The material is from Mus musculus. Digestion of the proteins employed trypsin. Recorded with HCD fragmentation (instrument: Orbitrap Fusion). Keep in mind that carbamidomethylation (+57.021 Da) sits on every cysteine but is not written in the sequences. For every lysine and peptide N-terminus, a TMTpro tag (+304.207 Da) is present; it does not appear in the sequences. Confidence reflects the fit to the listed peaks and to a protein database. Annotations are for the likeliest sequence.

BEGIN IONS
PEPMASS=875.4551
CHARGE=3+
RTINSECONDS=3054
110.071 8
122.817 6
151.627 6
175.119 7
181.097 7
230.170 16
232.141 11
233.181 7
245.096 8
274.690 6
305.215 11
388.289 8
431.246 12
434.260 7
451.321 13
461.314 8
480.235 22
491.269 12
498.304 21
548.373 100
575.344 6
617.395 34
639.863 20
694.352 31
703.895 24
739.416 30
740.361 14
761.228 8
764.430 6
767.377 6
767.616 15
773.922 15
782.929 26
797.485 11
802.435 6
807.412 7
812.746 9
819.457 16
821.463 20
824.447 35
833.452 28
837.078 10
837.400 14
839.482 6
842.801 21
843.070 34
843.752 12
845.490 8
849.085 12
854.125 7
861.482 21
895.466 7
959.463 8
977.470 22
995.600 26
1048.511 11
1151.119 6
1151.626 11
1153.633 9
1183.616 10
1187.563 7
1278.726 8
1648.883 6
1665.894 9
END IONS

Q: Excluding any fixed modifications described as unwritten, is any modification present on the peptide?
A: Yes. On the peptide: oxidation on M12 and phosphorylation on S13.

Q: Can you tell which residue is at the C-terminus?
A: That is lysine (K).

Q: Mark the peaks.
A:
- 451.321: y1 +K
- 548.373: y2 +P
- 274.690: y2 2+
- 959.463: y5 +PM(ox)S(ph)
- 480.235: y5 2+
- 434.260: b1 +E
- 995.600: b3 +KE
- 498.304: b3 2+
- 575.344: b5 2+ +PG
- 1278.726: b6 +E
- 639.863: b6 2+
- 703.895: b7 2+ +Q
- 739.416: b8 2+ +A
- 782.929: b9 2+ +S
- 1665.894: b10 +T
- 833.452: b10 2+
- 617.395: y3-H3PO4
- 764.430: y4-H3PO4
- 861.482: y5-H3PO4
- 895.466: y5-CH4SO
- 431.246: y5-H3PO4 2+
- 773.922: b9-H2O 2+
- 1648.883: b10-NH3
- 824.447: b10-H2O 2+
- 842.801: precursor-H3PO4 3+
- 854.125: precursor-CH4SO 3+
- 245.096: int(PM(ox))
- 305.215: intact tag

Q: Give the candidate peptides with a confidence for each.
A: EKEPGEQASTPM(ox)S(ph)PK - secure